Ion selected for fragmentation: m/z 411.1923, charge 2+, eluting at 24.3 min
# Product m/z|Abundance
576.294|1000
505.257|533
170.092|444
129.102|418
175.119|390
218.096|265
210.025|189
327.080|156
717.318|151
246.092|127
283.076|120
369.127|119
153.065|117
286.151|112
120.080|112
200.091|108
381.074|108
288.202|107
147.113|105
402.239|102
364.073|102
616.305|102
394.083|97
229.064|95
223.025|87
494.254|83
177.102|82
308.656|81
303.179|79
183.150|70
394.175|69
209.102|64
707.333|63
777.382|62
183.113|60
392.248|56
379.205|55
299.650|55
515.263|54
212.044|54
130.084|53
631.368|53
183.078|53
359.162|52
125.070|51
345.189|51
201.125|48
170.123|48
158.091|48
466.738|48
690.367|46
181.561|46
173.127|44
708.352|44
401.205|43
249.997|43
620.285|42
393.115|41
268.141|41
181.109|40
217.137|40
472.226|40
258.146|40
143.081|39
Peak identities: 158.091 [y1-NH3], 175.119 [y1], 218.096 [a2], 229.064 [b2-NH3], 246.092 [b2], 286.151 [y2-NH3], 303.179 [y2], 505.257 [y4], 576.294 [y5], 707.333 [y6]
Possible peptides:
1. NMACVQR: 99%
PTMs: none; Elemental formula: C31H56N12O10S2; Error: +2.0 ppm; Matched intensity: 37%; Cleavages seen: 5 of 6; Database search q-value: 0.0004; Protein's organism: Homo sapiens; Observed mass: 820.370 Da; Order not fixed by the main ion series: C4-V5

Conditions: The biological material was derived from Homo sapiens. Proteolytic enzyme: trypsin. Run on Orbitrap Eclipse, fragmented with HCD.